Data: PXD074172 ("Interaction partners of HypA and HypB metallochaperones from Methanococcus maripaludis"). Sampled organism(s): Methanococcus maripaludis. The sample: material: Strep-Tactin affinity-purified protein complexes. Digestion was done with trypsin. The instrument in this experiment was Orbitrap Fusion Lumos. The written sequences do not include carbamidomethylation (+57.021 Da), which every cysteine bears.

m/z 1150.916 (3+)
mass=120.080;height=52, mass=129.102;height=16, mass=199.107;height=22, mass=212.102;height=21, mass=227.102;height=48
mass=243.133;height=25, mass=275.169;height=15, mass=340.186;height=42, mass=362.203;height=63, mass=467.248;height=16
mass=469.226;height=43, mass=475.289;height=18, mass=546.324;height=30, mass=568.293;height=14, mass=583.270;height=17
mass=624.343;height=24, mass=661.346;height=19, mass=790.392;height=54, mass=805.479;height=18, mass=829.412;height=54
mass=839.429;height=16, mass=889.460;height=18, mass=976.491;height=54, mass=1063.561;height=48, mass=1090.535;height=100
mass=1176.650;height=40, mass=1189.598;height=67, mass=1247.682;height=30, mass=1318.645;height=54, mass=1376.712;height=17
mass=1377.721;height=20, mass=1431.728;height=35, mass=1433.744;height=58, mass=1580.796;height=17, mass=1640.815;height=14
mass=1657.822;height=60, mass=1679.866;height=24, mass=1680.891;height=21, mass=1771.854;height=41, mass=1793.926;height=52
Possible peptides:
1. (pyro)-QILEKPIEELAEGFVNPELEVNSVEDAISGAK - 99%
Modifications: cyclisation to pyroglutamate on the N-terminus; Bond coverage: 22 of 31; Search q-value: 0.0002; Protein: RNA binding S1 (MMP1127, Q6LY64); Residues: 130-161; Taxon: Methanococcus maripaludis; Order not fixed by the main ion series: Q1-E4, K5-I7, P17-E18, G30-K32
Identified fragments:
mass=120.080;height=52 = imm(F), mass=129.102;height=16 = y1-18, mass=199.107;height=22 = int PE-28, mass=212.102;height=21 = int NP, mass=227.102;height=48 = int PE
mass=243.133;height=25 = int LE, mass=275.169;height=15 = y3, mass=340.186;height=42 = int PIE, mass=362.203;height=63 = y4, mass=467.248;height=16 = b4
mass=469.226;height=43 = int PIEE, mass=475.289;height=18 = y5, mass=546.324;height=30 = y6, mass=568.293;height=14 = int PELEV, mass=583.270;height=17 = unassigned
mass=624.343;height=24 = b11^2, mass=661.346;height=19 = y7, mass=790.392;height=54 = y8, mass=805.479;height=18 = b7, mass=829.412;height=54 = y16^2
mass=839.429;height=16 = unassigned, mass=889.460;height=18 = y9, mass=976.491;height=54 = y10, mass=1063.561;height=48 = b9, mass=1090.535;height=100 = y11
mass=1176.650;height=40 = b10, mass=1189.598;height=67 = y12, mass=1247.682;height=30 = b11, mass=1318.645;height=54 = y13, mass=1376.712;height=17 = b12
mass=1377.721;height=20 = b12 iso1, mass=1431.728;height=35 = y14, mass=1433.744;height=58 = b13, mass=1580.796;height=17 = b14, mass=1640.815;height=14 = y16-17
mass=1657.822;height=60 = y16, mass=1679.866;height=24 = b15, mass=1680.891;height=21 = unassigned, mass=1771.854;height=41 = y17, mass=1793.926;height=52 = b16